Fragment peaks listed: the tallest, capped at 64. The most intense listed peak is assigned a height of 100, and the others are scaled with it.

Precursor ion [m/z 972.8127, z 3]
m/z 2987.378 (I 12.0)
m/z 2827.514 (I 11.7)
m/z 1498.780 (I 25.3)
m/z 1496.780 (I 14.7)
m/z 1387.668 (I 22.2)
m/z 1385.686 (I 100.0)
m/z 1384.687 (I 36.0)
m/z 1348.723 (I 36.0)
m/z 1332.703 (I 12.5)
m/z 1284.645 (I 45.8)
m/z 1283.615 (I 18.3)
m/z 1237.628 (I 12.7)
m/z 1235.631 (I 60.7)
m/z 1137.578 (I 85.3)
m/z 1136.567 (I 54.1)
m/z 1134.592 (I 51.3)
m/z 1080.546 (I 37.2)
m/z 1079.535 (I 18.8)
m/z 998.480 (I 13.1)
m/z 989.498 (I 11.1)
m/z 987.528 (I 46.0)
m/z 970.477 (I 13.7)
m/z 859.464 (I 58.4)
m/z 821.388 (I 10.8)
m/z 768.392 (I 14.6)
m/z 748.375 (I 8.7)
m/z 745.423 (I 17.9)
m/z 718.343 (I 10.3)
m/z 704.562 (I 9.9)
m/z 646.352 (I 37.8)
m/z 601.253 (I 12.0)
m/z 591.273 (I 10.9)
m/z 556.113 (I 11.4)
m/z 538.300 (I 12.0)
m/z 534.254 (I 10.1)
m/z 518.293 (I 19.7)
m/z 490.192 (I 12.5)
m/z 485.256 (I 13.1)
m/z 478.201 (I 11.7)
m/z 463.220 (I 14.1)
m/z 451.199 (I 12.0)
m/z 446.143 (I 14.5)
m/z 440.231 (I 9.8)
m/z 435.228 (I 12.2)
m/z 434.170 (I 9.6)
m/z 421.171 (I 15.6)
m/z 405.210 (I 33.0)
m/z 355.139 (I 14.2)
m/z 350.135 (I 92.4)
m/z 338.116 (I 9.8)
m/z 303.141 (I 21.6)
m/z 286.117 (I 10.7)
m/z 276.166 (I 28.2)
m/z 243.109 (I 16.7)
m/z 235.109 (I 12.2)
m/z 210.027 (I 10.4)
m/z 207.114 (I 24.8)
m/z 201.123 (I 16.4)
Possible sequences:
#1 AYDIAGPYNDVNQFLTFQNVQIETR [confident, 99%]
Calculated mass: 2915.4090 Da; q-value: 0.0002; Residues whose order the peaks leave open: A1-Y2, P7-F14, T24-R25
Fragment matches:
- b(3), 350.135
- y(10), 1235.631
- y(7), 859.464
- y(9), 1134.592
- y(8), 987.528
- y(5), 646.352
- y(11), 1348.723
- y(3), 405.210
- y(2), 276.166
- a(2), 207.114
- y(4), 518.293
- y(6), 745.423
- internal-NQ, 243.109
- b(4), 463.220
- y(8)-H2O++, 485.256
- internal-PYND, 490.192
- a(4), 435.228
- b(2), 235.109
- b(6), 591.273
- b(5), 534.254
Likely interfering peptide: GNNC(cam)ITFGPDVTEMFLK, charge 2, m/z 971.96; its peaks: b(3) 286.117, b(4) 446.143, y(6) 768.392, y(10) 1136.567, y(12) 1384.687

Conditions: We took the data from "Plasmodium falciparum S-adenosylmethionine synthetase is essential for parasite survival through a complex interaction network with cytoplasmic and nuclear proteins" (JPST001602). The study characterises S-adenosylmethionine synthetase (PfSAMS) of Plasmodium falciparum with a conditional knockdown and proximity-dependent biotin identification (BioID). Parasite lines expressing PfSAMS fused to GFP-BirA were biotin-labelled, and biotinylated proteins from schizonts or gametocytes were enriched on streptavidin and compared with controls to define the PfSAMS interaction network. The sample: organism: Plasmodium falciparum; strain: NF54; extract: streptavidin pull-down of biotinylated proteins; method: nanoLC-MS/MS Orbitrap Exploris 480 DDA positive mode. Proteins were cut into peptides with trypsin. How were the ions fragmented? By HCD.